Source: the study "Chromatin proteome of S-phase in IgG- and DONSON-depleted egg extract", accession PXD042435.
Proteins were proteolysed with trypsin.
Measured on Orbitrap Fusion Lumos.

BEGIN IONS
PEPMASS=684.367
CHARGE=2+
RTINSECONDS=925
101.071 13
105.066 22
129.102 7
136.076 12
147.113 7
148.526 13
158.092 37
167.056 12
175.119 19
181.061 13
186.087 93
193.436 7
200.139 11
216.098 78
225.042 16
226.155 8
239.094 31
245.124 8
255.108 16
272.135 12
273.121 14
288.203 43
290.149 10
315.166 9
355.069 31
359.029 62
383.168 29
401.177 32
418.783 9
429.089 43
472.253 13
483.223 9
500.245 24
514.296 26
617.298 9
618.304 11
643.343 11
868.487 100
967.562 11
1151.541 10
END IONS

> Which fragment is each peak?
{"175.119": "y(1) +R", "288.203": "y(2) +L", "514.296": "y(4) +PE", "643.343": "y(5) +E", "868.487": "y(7) +PK", "967.562": "y(8) +V", "186.087": "b(2) +NA", "273.121": "b(3) +S", "401.177": "b(4) +Q", "500.245": "b(5) +V", "255.108": "b(3)-H2O", "383.168": "b(4)-H2O", "483.223": "b(5)-NH3", "158.092": "a(2)", "245.124": "a(3)", "472.253": "a(5)", "216.098": "int(SQ)", "226.155": "int(PK)", "315.166": "int(SQV)", "101.071": "imm Q"}

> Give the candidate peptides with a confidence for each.
NASQVPKEPELR
Confidence: 99%